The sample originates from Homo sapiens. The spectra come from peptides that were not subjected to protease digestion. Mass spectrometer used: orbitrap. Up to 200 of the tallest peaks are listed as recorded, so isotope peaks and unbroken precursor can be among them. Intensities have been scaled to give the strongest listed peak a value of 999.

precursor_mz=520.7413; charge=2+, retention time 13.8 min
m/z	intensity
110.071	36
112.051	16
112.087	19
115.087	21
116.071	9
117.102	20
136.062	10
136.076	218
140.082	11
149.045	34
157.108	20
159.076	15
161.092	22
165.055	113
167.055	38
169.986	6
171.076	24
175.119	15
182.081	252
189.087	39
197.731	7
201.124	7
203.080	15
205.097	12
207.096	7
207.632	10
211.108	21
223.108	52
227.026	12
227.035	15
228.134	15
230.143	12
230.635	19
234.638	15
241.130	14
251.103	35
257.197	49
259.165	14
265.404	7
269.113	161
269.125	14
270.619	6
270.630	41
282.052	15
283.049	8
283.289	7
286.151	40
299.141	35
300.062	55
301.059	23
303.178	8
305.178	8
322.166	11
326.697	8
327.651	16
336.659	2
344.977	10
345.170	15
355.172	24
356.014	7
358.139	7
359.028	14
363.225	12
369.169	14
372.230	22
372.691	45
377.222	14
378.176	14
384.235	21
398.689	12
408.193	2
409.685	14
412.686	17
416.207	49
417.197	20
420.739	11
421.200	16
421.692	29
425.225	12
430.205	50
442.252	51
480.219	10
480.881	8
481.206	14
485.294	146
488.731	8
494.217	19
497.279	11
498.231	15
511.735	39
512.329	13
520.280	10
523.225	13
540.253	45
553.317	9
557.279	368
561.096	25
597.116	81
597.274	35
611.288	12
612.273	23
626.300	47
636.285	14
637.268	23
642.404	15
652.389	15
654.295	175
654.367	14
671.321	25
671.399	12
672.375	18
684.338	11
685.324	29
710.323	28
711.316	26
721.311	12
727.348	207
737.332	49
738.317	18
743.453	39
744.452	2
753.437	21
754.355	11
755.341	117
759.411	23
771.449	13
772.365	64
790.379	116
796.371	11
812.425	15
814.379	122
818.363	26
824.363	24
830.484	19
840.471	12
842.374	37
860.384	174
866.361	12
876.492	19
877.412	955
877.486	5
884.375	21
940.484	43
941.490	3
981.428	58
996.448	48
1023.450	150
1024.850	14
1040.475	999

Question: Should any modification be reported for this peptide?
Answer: Negative.

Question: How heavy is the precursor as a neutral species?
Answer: 1039.468 Da. Working: subtract the proton mass 1.00728 from the m/z, then multiply by 2.

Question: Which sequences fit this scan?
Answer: {"RERDGGTSY": "firm"}

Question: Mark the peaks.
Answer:
Imm-R-NH3 112.087
Imm-Y 136.076
y1 182.081
y2-H2O 251.103
y2 269.113
b2-NH3 269.125
b4-NH3(2+) 270.630
b2 286.151
b5-NH3(2+) 299.141
b6-NH3(2+) 327.651
b8-H2O(2+) 421.200
b8-NH3(2+) 421.692
b3-NH3 425.225
b8(2+) 430.205
b3 442.252
p-H2O(2+) 511.735
b4-NH3 540.253
b4 557.279
b5-NH3 597.274
b6-NH3 654.295
b6 671.321
b7-H2O 754.355
b7 772.365
b8-NH3 842.374
y8-H2O 866.361
y8 884.375
p 1040.475
Likely interfering peptide: VQRKGTTSY/2 at m/z 520.28, with b2 228.134, b3 384.235, b4 512.329, b7 771.449, y7 812.425, y8 940.484